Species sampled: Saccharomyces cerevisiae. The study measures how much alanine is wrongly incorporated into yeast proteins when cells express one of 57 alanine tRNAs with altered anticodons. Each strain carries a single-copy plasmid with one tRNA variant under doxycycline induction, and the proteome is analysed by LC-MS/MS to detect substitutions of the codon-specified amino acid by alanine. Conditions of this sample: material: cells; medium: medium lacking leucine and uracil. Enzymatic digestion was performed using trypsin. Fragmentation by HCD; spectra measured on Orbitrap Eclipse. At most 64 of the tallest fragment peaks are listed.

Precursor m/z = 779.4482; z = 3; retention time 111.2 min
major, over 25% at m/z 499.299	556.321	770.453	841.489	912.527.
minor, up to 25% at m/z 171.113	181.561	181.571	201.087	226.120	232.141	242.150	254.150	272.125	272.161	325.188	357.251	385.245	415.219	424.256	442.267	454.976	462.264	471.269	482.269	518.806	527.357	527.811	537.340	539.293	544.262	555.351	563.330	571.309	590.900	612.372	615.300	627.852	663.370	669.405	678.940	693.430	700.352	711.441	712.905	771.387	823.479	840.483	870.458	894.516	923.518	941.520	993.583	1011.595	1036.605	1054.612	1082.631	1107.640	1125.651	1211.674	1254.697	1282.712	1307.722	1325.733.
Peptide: ASLLK(+42.01)GVETLAEAVAATLGPK(+42.01)GR (very likely, 90%)
Calculated monoisotopic mass: 2335.3111 Da; Share of listed intensity explained: 90%; Backbone bonds with an ion: 18 of 22; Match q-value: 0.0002; Precursor neutral mass: 2335.323 Da; Stretches of unproven order: A1-L3, P20-K21, G22-R23
Fragment ions:
- y2, 232.14
- y4, 499.30
- y5, 556.32
- y6, 669.41
- y7, 770.45
- y8, 841.49
- y9, 912.53
- y10, 1011.60
- y11, 1082.63
- y12, 1211.67
- y13, 1282.71
- b3, 272.16
- b4, 385.25
- b5, 555.35
- b6, 612.37
- b7, 711.44
- b8, 840.48
- b9^2+, 471.27
- b10, 1054.61
- b10^2+, 527.81
- b11, 1125.65
- b11^2+, 563.33
- b12, 1254.70
- b12^2+, 627.85
- b13, 1325.73
- b13^2+, 663.37
- b14^2+, 712.91
- y4-NH3, 482.27
- y5-NH3, 539.29
- y8-H2O, 823.48
- y9-H2O, 894.52
- y10-H2O, 993.58
- b3-H2O, 254.15
- b5-H2O, 537.34
- b7-H2O, 693.43
- b9-H2O, 923.52
- b9-H2O^2+, 462.26
- b10-H2O, 1036.61
- b10-H2O^2+, 518.81
- b11-H2O, 1107.64
- b13-H2O, 1307.72
- a4, 357.25
- a5, 527.36
- int AV, 171.11
- int AE, 201.09
- int AVA, 242.15
- int AEA, 272.13
- int GPK(+42.01), 325.19
- int ETLA, 415.22